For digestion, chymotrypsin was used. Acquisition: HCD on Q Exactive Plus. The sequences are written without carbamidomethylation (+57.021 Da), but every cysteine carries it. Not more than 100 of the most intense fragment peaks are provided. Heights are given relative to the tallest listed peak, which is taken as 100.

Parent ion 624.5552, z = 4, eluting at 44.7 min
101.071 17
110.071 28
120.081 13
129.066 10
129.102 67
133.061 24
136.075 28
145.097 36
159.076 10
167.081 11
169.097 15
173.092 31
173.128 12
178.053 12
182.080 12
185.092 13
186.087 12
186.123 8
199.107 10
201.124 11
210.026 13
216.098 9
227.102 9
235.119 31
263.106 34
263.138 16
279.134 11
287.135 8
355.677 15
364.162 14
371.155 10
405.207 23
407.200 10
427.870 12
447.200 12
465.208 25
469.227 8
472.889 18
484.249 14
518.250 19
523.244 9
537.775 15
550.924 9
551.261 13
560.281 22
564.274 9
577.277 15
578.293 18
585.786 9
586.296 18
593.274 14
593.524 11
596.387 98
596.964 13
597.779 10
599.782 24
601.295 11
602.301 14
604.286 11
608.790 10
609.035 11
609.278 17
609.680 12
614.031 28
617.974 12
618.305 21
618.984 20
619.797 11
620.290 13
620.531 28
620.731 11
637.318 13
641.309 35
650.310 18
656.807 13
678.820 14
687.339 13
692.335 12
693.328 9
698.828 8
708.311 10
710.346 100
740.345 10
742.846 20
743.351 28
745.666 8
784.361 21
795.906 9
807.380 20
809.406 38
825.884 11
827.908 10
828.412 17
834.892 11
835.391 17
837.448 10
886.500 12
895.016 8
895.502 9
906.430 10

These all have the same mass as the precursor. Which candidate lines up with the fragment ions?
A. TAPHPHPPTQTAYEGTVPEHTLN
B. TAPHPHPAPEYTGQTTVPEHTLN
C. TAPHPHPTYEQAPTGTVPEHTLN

Best fit: B
Matched b and y ions per candidate: 9 for A, 14 for B and 9 for C.

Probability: 0.99
Annotated peaks: Q immonium at 101.071; H immonium at 110.071; y1 at 133.061; Y immonium at 136.075; a2 at 145.097; b2 at 173.092; int. TGQ at 287.135; y6^2 at 355.677; int. PEH at 364.162; b8^2 at 405.207; b4 at 407.200; int. PEHT at 465.208; int. PHPH at 469.227; y4 at 484.249; b10^2 at 518.250; int. PEHTL at 578.293; b11^2 at 599.782; p-NH3^4 at 620.290; int. PHPHPA at 637.318; b6 at 641.309; b12^2 at 650.310; b13^2 at 678.820; y6-H2O at 692.335; y6-NH3 at 693.328; y6 at 710.346; b14^2 at 742.846; b14^2 13C at 743.351; b15-H2O^2 at 784.361; b8 at 809.406; b16-H2O^2 at 834.892; b16-NH3^2 at 835.391